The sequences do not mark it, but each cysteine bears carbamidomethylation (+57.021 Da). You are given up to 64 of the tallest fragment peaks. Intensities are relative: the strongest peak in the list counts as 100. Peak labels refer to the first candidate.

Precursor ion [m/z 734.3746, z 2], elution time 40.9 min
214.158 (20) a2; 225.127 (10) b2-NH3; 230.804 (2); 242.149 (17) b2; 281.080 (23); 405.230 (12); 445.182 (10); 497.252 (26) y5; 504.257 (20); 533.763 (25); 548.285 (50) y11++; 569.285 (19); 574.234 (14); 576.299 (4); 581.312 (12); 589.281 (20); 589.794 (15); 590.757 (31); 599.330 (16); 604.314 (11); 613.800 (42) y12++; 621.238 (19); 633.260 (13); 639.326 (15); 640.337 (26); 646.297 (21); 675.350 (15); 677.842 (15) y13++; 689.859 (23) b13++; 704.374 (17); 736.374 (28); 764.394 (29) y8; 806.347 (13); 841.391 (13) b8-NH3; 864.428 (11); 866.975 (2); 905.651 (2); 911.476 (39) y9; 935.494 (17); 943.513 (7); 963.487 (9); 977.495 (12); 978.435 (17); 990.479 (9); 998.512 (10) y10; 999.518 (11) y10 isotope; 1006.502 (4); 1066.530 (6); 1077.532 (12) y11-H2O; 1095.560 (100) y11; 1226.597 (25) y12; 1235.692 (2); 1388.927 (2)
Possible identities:
1. LQMPSFGPLHQAAA (firm, 99%)
PTMs: none
Theoretical neutral mass: 1466.7340 Da
Precursor mass error: +0.4 ppm
Share of listed intensity explained: 47%
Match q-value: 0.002
From protein: Glyoxysomal processing protease, glyoxysomal (CHLRE_12g548200v5, A0A2K3D6D8)
Organism: Chlamydomonas reinhardtii
Observed mass: 1466.735 Da
Order not shown by the fragments: G7-L9, H10-A13

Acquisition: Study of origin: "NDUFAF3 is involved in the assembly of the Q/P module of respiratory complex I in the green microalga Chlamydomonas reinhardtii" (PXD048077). Taxonomy: Chlamydomonas reinhardtii. The sample: material: purified mitochondria; extract: immunoprecipitation eluate. The peptides result from digestion with trypsin. Instrument used: Q Exactive.